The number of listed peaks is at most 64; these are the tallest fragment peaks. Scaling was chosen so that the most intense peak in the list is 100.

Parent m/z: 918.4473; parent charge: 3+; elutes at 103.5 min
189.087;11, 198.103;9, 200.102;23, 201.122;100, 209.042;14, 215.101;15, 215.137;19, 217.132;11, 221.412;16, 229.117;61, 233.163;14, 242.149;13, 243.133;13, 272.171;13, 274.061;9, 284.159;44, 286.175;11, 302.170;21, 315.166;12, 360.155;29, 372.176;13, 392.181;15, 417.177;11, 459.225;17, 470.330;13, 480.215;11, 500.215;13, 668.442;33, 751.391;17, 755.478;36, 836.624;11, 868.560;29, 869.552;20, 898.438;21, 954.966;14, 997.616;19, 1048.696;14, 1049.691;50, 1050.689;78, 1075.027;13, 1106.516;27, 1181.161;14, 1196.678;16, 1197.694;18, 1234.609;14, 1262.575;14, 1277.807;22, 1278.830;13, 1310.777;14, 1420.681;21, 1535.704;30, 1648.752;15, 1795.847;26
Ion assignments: 201.12 [a2] | 229.12 [b2] | 302.17 [a3] | 315.17 [internal ADK] | 360.16 [internal PFD] | 417.18 [internal GPFD] | 898.44 [y14 2+] | 954.97 [y15 2+] | 1106.52 [y8] | 1234.61 [y9] | 1420.68 [y11] | 1535.70 [y12] | 1795.85 [y14]
Top hit: DLTGPFDVIFIDADKTNYLNYYR, probable
Calculated monoisotopic mass: 2752.3384 Da
Backbone bonds with an ion: 7 of 22
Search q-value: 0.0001
Measured neutral mass: 2752.320 Da

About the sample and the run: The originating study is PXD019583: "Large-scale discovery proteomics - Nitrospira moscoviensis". The sample derives from Nitrospira moscoviensis. Sample conditions: run type: fraction series; strain: M-1; genome: NZ_CP011801.1; material: cells; medium: NOB mineral salts medium with nitrite; setting: membrane bioreactor, steady state; extract: soluble protein fraction, high pH reversed-phase fractionated; fraction: high pH fraction 7. Proteins were proteolysed with trypsin. The instrument in this experiment was Q Exactive.